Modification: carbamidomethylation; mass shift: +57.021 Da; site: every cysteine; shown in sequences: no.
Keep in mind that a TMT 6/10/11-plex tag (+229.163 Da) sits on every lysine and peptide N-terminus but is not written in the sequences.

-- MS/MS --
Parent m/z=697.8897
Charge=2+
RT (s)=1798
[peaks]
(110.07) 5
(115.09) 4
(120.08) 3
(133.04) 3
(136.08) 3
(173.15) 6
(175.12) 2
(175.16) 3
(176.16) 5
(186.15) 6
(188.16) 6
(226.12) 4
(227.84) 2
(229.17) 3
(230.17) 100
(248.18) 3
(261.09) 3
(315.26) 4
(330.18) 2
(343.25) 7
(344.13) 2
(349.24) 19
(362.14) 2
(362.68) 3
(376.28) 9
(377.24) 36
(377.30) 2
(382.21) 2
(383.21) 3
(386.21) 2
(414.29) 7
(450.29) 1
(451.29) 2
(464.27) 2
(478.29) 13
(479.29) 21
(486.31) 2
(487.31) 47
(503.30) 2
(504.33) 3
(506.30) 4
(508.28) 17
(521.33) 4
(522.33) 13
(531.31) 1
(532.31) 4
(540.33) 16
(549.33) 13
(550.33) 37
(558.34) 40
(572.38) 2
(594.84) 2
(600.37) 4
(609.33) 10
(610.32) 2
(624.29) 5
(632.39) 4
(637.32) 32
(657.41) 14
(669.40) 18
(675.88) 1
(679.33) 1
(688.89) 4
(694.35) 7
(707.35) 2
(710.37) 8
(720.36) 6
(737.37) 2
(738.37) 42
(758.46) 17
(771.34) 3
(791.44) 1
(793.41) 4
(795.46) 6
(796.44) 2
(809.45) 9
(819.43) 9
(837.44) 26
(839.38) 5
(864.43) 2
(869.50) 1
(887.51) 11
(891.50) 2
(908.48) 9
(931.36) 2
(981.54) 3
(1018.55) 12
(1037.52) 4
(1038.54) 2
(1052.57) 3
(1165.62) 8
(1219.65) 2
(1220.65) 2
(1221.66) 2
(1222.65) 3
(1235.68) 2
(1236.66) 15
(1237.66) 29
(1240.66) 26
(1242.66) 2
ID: FMETVAE(-18.01)K
Estimated probability: 90%
Mass error: -2.3 ppm | Bonds covered: 7 of 7 | Taxon: Homo sapiens | Stretches of unproven order: none
Fragment assignments:
cleaved tag 230.17
y2 487.31
b4 738.37
y3 558.34
b1 377.24
b3 637.32
b5 837.44
a1 349.24
y5 758.46
b2 508.28
y3-H2O 540.33
y4 657.41
y7 1018.55
y6 887.51
a3 609.33
y1 376.28
b6 908.48
a5 809.45
b5-H2O 819.43
a4 710.37
b4-H2O 720.36
parent-H2O²⁺ 688.89
imm. F 120.08
ME internal 261.09
MET internal 362.14
MET-H2O internal 344.13
y6-H2O 869.50

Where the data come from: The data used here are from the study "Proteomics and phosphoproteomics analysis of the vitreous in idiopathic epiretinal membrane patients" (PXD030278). The sample was taken from Homo sapiens. Sample conditions: material: vitreous humor. The sample was digested using trypsin. Mass spectrometer: Orbitrap Exploris 480. Fragmentation method: HCD.